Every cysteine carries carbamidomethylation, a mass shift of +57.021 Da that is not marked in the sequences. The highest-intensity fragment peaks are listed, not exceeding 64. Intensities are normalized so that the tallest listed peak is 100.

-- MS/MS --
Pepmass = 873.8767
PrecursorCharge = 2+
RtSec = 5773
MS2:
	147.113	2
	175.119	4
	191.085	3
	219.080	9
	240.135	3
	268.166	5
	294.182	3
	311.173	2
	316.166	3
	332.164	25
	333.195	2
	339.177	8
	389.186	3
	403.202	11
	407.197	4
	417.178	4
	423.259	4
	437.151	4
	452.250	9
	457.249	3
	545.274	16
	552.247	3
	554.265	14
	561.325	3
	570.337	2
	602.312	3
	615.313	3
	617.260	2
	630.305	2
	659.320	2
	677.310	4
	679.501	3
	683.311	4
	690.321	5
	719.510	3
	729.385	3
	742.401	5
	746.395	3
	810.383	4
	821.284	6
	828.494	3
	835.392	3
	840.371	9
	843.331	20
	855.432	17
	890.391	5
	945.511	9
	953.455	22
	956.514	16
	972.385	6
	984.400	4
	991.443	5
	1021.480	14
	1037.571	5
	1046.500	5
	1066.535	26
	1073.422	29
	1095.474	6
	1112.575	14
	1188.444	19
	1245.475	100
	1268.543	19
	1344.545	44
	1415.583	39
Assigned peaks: 147.11 -> y1 +K, 407.20 -> y3 +ME, 554.27 -> y4 +F, 683.31 -> y5 +E, 843.33 -> y6 +C, 972.39 -> y7 +E, 1073.42 -> y8 +T, 1188.44 -> y9 +D, 1245.48 -> y10 +G, 1344.55 -> y11 +V, 1415.58 -> y12 +A, 219.08 -> b2 +M(+15.99)A, 332.16 -> b3 +L, 403.20 -> b4 +A, 389.19 -> y3-H2O, 268.17 -> b3-CH4SO, 191.09 -> a2, 437.15 -> internal-CEF
Call: M(+15.99)ALAVGDTECEFMEK
Reliability: high, 99%
Modified residues: oxidation on M1
Molecular formula: C72H115N17O27S3
Calculated monoisotopic mass: 1745.7310 Da
Error: +4.5 ppm
Protein: FAD Malate-dehydrogenase (MDH-FAD) (BN1205_082260, B9QDS4)
Position in protein: 198-212

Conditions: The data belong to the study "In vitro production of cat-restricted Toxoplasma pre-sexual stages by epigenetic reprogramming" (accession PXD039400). The study covers Homo sapiens and Toxoplasma gondii RH. Sample conditions: strain: RH AP2XII-1 mAID / AP2XI-2 mAID; material: infected human foreskin fibroblast cells; genotype: AP2XII-1 and AP2XI-2 conditional double knockdown (auxin-inducible degron); treatment: indole-3-acetic acid (AP2 depletion); time: 48 h; medium: DMEM with 10% fetal bovine serum. The proteins underwent trypsin digestion. The data come from Q Exactive HF.